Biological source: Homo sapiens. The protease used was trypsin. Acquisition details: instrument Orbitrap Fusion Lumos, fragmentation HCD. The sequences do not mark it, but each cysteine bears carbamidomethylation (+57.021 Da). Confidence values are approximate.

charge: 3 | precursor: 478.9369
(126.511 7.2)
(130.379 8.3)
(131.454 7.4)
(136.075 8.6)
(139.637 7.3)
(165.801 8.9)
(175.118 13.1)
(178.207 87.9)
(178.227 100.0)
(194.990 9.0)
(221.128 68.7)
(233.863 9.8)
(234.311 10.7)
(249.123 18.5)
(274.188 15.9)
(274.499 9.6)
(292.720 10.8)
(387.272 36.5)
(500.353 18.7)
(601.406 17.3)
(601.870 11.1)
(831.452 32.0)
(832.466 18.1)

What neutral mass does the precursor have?
Result 1433.789 Da; calc: (m/z − 1.00728) × 3.

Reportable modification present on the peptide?
Reportable modification: yes; a diglycine remnant of ubiquitin on K4.

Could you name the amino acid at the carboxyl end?
Arginine (R).

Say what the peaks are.
y1: 175.118
y2: 274.188
y3: 387.272
y4: 500.353
y5: 601.406
y7: 831.452
b2: 249.123
a2: 221.128

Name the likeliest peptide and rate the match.
TFIK[+114.0429]DDTLLVR
Est. probability: 0.99

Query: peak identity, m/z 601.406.
The peak at m/z 601.406 is assigned to y5, which represents the last 5 residues (TLLVR), charge 1+.